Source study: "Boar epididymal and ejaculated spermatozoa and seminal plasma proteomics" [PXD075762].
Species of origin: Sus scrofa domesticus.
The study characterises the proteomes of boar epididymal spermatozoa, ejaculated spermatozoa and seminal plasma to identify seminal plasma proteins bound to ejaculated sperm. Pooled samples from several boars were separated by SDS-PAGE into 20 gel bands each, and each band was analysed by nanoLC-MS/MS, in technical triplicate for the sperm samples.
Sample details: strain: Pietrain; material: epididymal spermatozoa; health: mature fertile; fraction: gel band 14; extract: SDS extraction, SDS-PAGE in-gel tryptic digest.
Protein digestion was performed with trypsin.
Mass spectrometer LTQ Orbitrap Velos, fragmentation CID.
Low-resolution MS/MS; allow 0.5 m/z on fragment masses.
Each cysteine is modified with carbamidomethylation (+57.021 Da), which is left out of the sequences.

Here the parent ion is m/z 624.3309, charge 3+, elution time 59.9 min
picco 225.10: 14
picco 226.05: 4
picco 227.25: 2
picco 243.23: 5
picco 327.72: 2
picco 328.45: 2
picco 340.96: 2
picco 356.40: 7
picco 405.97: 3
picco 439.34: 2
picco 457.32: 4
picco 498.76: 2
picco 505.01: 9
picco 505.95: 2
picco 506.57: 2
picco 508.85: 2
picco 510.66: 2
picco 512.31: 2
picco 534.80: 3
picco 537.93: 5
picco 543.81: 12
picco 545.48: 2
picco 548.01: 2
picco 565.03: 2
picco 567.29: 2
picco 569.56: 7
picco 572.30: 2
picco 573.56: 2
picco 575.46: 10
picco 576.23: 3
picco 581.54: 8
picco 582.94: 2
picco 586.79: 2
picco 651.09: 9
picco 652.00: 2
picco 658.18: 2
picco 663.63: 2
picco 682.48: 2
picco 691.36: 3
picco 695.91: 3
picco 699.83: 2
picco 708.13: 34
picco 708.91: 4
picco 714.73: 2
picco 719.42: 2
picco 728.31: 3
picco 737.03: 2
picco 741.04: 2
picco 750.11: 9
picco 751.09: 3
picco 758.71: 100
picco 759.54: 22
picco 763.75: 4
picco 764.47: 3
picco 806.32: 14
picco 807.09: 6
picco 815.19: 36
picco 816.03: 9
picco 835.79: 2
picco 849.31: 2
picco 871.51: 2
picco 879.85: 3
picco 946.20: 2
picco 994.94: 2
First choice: [Acetyl]-SLLTNYEGLRHQIER
Match confidence: 99%
PTMs: acetylation on the N-terminus | Molecular formula: C81H131N25O26 | Calculated monoisotopic mass: 1869.9697 Da | Mass error: +0.6 ppm | Explained intensity: 63% | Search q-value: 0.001 | Neutral mass: 1869.971 Da
Fragment ions: 758.71 y12++, 815.19 y13++, 708.13 y11++, 225.10 b2-H2O, 806.32 y13-H2O++ or y13-NH3++, 543.81 y13+++, 575.46 y14-H2O+++, 505.01 y8++, 651.09 y10++, 569.56 y9++, 356.40 b3, 243.23 b2, 457.32 b4, 682.48 y5